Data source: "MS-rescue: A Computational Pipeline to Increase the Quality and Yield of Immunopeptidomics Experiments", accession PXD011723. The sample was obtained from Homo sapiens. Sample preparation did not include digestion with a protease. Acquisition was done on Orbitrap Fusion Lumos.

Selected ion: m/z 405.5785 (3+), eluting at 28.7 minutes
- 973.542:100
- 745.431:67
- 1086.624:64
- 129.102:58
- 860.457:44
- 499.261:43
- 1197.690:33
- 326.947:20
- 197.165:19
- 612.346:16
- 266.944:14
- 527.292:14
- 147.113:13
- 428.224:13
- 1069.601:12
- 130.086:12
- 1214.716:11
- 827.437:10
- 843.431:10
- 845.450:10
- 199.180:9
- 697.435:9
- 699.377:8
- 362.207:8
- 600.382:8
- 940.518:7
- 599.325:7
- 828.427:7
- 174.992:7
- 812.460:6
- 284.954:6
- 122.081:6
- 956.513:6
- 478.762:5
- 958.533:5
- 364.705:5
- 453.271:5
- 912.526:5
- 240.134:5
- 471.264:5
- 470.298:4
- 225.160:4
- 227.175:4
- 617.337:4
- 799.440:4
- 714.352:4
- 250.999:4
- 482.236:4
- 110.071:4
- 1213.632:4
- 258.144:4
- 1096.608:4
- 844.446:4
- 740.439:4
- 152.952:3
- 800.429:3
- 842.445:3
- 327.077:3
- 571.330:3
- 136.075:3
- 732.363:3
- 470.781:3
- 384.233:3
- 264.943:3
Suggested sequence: KILDNRISQK, probability 99%
Modified residues: none
Calculated monoisotopic mass: 1213.7143 Da
Precursor error: -0.5 ppm
Bond coverage: 8 of 9
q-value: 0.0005
Protein match: Mannose-6-phosphate isomerase (MPI, P34949)
Residues: 60-69
Protein's organism: Homo sapiens
Precursor neutral mass: 1213.714 Da
Residues whose order the peaks leave open: N5-R6
Peak labels:
- 973.542:100 "y8"
- 745.431:67 "y6"
- 1086.624:64 "y9"
- 129.102:58 "y1-18"
- 860.457:44 "y7"
- 499.261:43 "LDNR internal"
- 1197.690:33 "?"
- 326.947:20 "?"
- 197.165:19 "?"
- 612.346:16 "?"
- 266.944:14 "?"
- 527.292:14 "?"
- 147.113:13 "y1"
- 428.224:13 "?"
- 1069.601:12 "y9-17"
- 130.086:12 "y1-17"
- 1214.716:11 "p"
- 827.437:10 "?"
- 843.431:10 "y7-17"
- 845.450:10 "?"
- 199.180:9 "IL-28 internal"
- 697.435:9 "?"
- 699.377:8 "?"
- 362.207:8 "y3"
- 600.382:8 "?"
- 940.518:7 "?"
- 599.325:7 "?"
- 828.427:7 "?"
- 174.992:7 "?"
- 812.460:6 "?"
- 284.954:6 "?"
- 122.081:6 "?"
- 956.513:6 "y8-17"
- 478.762:5 "y8-17^2"
- 958.533:5 "?"
- 364.705:5 "y6-17^2"
- 453.271:5 "b4-17"
- 912.526:5 "?"
- 240.134:5 "?"
- 471.264:5 "NRIS internal"
- 470.298:4 "b4"
- 225.160:4 "b2-17"
- 227.175:4 "IL internal"
- 617.337:4 "?"
- 799.440:4 "?"
- 714.352:4 "?"
- 250.999:4 "?"
- 482.236:4 "?"
- 110.071:4 "?"
- 1213.632:4 "?"
- 258.144:4 "y2-17"
- 1096.608:4 "?"
- 844.446:4 "?"
- 740.439:4 "b6"
- 152.952:3 "?"
- 800.429:3 "?"
- 842.445:3 "y7-18"
- 327.077:3 "?"
- 571.330:3 "?"
- 136.075:3 "?"
- 732.363:3 "?"
- 470.781:3 "b8^2"
- 384.233:3 "NRI internal"
- 264.943:3 "?"